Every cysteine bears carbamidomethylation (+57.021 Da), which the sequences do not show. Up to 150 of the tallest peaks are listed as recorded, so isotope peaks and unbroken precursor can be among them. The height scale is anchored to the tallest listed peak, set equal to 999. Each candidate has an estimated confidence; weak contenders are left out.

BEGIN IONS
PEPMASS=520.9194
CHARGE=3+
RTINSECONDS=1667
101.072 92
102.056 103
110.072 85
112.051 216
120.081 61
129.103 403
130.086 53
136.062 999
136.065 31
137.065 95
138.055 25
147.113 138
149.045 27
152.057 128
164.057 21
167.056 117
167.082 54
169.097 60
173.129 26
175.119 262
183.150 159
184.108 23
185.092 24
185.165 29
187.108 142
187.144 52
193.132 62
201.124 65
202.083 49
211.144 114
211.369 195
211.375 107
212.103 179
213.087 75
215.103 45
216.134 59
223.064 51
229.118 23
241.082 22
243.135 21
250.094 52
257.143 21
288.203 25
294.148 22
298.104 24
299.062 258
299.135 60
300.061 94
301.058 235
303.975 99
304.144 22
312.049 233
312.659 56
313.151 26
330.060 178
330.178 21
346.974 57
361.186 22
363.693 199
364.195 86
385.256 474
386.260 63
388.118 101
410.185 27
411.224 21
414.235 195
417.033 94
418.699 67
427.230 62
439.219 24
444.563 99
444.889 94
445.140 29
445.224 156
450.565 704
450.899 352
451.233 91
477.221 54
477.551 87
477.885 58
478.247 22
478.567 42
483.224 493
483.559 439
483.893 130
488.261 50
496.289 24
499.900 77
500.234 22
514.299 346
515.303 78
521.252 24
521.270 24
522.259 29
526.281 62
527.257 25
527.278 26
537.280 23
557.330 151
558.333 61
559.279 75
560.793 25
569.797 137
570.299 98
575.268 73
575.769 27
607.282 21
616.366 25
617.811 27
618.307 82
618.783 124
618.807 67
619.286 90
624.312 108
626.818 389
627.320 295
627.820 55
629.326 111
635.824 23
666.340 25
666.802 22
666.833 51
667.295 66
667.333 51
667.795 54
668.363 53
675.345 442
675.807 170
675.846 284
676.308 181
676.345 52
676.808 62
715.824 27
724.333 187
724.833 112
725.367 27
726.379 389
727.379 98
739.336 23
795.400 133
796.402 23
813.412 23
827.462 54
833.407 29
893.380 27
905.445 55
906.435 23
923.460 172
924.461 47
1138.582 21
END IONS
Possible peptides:
#1 LPNSKQS(ph)PDEPLR [99%]
PTMs: phosphorylation on S7
Chemical formula: C63H106N19O25P
Precursor error: +1.2 ppm
Explained intensity: 46%
Backbone bonds with an ion: 11 of 12
Order not fixed by the main ion series: K5-Q6
Annotated peaks: immonium Q 101.072, immonium E 102.056, y1 175.119, a2 183.150, y3++ 193.132, b2 211.144, y2 288.203, internal PNS 299.135, internal NSK 330.178, y6++ 363.693, y6++ iso1 364.195, y3 385.256, y3 iso1 386.260, internal PNSK 427.230, y12+++ 483.224, y12+++ iso1 483.559, y12+++ iso2 483.893, p-H3PO4+++ 488.261, y4-H2O 496.289, y4 514.299, y4 iso1 515.303, y9-H3PO4++ 526.281, y10-H3PO4++ 569.797, y10-H3PO4++ iso1 570.299, y9++ 575.268, y9++ iso1 575.769, y10++ 618.783, y10++ iso1 619.286, y11-H3PO4++ 626.818, y11-H3PO4++ iso1 627.320, y11-H3PO4++ iso2 627.820, y5 629.326, y11-H2O++ 666.802, y11-NH3++ 667.295, y11-NH3++ iso1 667.795, y12-H3PO4++ 675.345, y11++ 675.807, y12-H3PO4++ iso1 675.846, y11++ iso1 676.308, y12-H3PO4++ iso2 676.345, y11++ iso2 676.808, y12-NH3++ 715.824, y12++ 724.333, y12++ iso1 724.833, y6 726.379, y6 iso1 727.379, y7-H3PO4 795.400, y7-H3PO4 iso1 796.402, y7 893.380, y8-H3PO4 923.460, y8-H3PO4 iso1 924.461, y10-H3PO4 1138.582

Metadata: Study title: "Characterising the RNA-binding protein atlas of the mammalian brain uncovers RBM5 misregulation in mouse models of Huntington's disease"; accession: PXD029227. The sample analysed here came from Mus musculus. Recorded for this sample: material: brain hemisphere dissociated cells; genotype: wild type (R6/2 littermate); treatment: UV cross-linked (254 nm); extract: oligo(dT) pull-down of RNA-bound peptides; method: Q Exactive HF, C18 nanoLC, DDA. Digestion: trypsin. Fragmentation was carried out by HCD.